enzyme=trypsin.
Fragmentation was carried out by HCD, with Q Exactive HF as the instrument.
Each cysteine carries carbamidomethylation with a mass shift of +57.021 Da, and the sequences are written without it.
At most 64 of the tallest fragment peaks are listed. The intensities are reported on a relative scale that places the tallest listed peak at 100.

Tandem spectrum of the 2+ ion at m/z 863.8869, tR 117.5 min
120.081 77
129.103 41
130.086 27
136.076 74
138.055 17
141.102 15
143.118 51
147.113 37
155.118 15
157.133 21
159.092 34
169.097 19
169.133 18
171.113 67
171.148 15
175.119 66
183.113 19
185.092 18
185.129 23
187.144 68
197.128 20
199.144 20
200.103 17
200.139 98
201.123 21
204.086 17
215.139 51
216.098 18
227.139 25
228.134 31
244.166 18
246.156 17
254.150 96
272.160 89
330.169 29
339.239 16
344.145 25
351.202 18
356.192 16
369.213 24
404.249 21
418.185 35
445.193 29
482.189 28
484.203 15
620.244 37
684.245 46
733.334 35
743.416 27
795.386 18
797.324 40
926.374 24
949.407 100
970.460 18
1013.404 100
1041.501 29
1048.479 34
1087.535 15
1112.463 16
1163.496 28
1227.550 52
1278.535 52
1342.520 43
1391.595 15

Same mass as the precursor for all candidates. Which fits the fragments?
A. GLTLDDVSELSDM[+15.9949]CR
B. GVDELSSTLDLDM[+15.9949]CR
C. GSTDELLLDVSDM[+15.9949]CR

A, sequence GLTLDDVSELSDM[+15.9949]CR. The counts of b and y ions that match are 10 for A, 2 for B and 3 for C.

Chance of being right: 0.99
Interpreted peaks: 143.118 a(2); 171.113 b(2); 175.119 y(1); 244.166 a(3); 254.150 b(3)-H2O; 272.160 b(3); 330.169 internal-TLD; 344.145 internal-LDD; 418.185 y(3)-CH4SO; 445.193 internal-TLDD; 482.189 y(3); 620.244 y(5)-CH4SO; 684.245 y(5); 733.334 y(6)-CH4SO; 797.324 y(6); 926.374 y(7); 949.407 y(8)-CH4SO; 1013.404 y(8); 1048.479 y(9)-CH4SO; 1112.463 y(9); 1163.496 y(10)-CH4SO; 1278.535 y(11)-CH4SO; 1342.520 y(11)